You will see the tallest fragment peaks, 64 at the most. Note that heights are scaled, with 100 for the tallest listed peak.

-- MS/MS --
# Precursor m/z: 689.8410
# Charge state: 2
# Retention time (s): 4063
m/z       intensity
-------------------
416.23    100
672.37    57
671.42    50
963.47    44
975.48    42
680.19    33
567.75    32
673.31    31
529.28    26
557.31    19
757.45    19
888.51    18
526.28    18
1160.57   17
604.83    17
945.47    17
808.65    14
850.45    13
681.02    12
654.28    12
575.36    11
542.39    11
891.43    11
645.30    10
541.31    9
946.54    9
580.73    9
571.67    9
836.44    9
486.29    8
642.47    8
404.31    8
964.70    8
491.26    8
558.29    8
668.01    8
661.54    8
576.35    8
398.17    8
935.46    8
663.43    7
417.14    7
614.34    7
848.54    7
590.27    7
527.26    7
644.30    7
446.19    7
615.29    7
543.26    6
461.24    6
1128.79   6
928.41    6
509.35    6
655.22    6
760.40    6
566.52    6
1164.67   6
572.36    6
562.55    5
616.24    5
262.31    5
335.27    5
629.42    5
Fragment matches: 398.17 = y4-H2O; 404.31 = b4; 416.23 = y4; 417.14 = y4 iso1; 491.26 = b5; 529.28 = y5; 580.73 = y11 2+; 642.47 = y6; 757.45 = y7; 850.45 = b8; 888.51 = y8; 935.46 = a9; 945.47 = b9-H2O; 946.54 = b9-H2O iso1; 963.47 = b9; 975.48 = y9; 1160.57 = y11
Candidates, best first:
  FAGQSMDILPGDK [99%]
Modifications: none
Elemental formula: C60H95N15O20S
Theoretical neutral mass: 1377.6599 Da
Error: +5.5 ppm
Intensity explained: 39%
Source protein: Glucosylglycerol-phosphate synthase (otsAB, Q1DD22)
Location: 630-642
Taxon: Myxococcus xanthus
Measured neutral mass: 1377.667 Da
Order not fixed by the main ion series: F1-A2, G3-Q4, P10-K13

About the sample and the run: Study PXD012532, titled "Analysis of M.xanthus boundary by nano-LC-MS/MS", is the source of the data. Source species: Myxococcus xanthus DK 1622. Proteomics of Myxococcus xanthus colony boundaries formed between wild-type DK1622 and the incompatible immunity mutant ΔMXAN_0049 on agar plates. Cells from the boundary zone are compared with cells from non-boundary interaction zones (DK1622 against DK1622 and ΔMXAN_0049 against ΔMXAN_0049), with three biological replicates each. The sample: strain: DK1622; material: colony cells from interaction zone; medium: CTT agar (1.5%); pairing: wild type with wild type (non-boundary); genotype: wild type. The protease here was trypsin. The instrument in this experiment was LTQ Orbitrap Velos; ions were fragmented by CID. Fragment masses are of low resolution, good to about 0.5 m/z.